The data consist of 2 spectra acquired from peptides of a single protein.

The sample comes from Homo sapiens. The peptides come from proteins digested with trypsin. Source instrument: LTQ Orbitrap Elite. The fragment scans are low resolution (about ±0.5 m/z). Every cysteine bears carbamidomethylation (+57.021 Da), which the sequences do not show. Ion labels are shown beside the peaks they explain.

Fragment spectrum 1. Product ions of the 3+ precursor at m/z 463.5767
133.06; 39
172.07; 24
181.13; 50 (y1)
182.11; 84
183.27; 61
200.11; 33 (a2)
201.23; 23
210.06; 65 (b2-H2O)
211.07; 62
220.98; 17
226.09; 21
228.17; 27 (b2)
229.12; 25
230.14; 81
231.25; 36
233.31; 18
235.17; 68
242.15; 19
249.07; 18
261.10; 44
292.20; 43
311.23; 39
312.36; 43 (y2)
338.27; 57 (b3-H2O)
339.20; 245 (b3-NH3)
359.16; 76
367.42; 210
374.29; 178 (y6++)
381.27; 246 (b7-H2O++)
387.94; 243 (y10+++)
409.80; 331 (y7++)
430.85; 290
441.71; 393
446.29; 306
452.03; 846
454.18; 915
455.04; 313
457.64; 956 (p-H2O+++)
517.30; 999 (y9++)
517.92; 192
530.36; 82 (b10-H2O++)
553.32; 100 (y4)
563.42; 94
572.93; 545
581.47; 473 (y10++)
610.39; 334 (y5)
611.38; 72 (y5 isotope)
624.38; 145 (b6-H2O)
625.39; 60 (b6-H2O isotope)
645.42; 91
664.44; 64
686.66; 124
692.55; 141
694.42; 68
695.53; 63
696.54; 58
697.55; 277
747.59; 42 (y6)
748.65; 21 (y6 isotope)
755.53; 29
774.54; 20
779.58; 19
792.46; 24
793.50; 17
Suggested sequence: QVQSQAHGLQMR(+6.02) (0.99)

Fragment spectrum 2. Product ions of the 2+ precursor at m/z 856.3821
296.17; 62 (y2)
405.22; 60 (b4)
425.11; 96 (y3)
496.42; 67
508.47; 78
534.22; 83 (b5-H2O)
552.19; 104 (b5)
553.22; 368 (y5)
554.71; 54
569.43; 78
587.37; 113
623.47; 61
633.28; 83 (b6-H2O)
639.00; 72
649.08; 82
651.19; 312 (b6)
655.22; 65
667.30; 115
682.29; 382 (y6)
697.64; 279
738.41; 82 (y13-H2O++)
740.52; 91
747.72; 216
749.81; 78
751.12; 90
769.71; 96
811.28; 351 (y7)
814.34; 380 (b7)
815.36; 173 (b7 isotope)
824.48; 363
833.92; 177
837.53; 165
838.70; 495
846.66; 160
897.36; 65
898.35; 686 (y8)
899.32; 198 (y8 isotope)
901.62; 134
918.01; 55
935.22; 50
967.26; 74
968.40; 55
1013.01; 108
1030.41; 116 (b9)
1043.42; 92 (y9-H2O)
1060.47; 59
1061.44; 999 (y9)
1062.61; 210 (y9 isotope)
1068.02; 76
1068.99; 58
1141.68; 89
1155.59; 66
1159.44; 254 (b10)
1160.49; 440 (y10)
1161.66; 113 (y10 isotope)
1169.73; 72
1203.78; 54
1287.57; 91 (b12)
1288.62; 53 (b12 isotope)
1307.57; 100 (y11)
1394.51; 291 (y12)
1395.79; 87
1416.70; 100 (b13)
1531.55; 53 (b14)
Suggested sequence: AFVSM(+15.99)VYSEEGAEDR(+6.02) (0.99)

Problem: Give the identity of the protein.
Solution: Structural maintenance of chromosomes protein 1A (SMC1A, Q14683).

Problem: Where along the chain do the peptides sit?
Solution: AFVSMVYSEEGAEDR (78-92), QVQSQAHGLQMR (700-711).

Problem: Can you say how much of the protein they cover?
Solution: A total of 27 of 1233 residues (2%).